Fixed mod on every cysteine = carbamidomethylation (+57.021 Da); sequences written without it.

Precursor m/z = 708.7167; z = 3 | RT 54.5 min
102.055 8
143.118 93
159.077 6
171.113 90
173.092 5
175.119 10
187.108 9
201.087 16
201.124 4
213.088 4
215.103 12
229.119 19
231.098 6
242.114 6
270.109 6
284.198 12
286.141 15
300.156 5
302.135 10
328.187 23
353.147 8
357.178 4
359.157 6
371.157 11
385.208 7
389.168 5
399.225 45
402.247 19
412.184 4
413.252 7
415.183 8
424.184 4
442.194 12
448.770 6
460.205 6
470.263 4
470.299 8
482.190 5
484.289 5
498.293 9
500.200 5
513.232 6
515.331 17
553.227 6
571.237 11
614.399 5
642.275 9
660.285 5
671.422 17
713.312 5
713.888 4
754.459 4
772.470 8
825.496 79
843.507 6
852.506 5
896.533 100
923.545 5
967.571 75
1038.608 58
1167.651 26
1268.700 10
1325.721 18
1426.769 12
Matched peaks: nothing assigned
Match: unknown
Neutral mass: 2123.128 Da

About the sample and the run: The sample analysed here came from Mus musculus. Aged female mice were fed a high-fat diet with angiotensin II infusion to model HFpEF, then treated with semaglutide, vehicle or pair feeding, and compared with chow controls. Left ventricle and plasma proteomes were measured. Conditions of this sample: material: blood plasma. The peptides result from digestion with trypsin. Fragmentation type: HCD.